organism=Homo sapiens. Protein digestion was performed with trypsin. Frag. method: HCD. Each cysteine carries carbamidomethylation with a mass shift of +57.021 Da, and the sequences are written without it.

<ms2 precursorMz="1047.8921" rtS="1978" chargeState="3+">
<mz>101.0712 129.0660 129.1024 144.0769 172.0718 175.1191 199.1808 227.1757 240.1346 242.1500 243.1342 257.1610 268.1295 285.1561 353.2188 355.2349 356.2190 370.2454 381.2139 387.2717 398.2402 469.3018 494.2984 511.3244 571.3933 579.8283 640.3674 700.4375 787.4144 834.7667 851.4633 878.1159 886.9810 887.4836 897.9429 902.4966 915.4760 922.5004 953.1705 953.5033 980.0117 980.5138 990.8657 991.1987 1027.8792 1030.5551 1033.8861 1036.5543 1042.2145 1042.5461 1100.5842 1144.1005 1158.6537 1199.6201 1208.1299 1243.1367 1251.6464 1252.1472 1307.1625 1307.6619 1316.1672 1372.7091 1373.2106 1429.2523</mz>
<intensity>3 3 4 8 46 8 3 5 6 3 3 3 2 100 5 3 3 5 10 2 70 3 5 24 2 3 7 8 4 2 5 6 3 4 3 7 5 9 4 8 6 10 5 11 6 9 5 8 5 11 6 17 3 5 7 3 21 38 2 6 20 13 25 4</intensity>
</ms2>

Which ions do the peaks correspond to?
175.1191 → y1 +R
387.2717 → y3 +LV
571.3933 → y5 +LA
700.4375 → y6 +E
902.4966 → y8 +SD
1030.5551 → y9 +Q
1158.6537 → y10 +K
579.8283 → y10++
787.4144 → y14++
851.4633 → y15++ +K
886.9810 → y16++ +A
922.5004 → y17++ +A
980.0117 → y18++ +D
1036.5543 → y19++ +L
1100.5842 → y20++ +Q
1144.1005 → y21++ +S
1208.1299 → y22++ +Q
1251.6464 → y23++ +S
1316.1672 → y24++ +E
1372.7091 → y25++ +L
915.4760 → y25+++
1429.2523 → y26++ +L
953.1705 → y26+++
990.8657 → y27+++ +L
172.0718 → b1 +(+43.01)-Q
285.1561 → b2 +L
398.2402 → b3 +L
511.3244 → b4 +L
640.3674 → b5 +E
1199.6201 → y22-NH3++
1243.1367 → y23-NH3++
1307.1625 → y24-H2O++
1307.6619 → y24-NH3++
268.1295 → b2-NH3
381.2139 → b3-NH3
494.2984 → b4-NH3
144.0769 → a1
257.1610 → a2
370.2454 → a3
1042.2145 → parent-NH3+++
199.1808 → internal-LL-CO
227.1757 → internal-LL
242.1500 → internal-QL
243.1342 → internal-LE
356.2190 → internal-LLE
469.3018 → internal-LLLE
101.0712 → Imm-Q
887.4836 → y16++ isotope
953.5033 → y26+++ isotope
980.5138 → y18++ isotope
991.1987 → y27+++ isotope
1042.5461 → parent-NH3+++ isotope
1252.1472 → y23++ isotope
1373.2106 → y25++ isotope

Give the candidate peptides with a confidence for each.
(+43.01)-QLLLESQSQLDAAKSEAQKQSDELALVR
ID confidence: very high
Other possibilities: -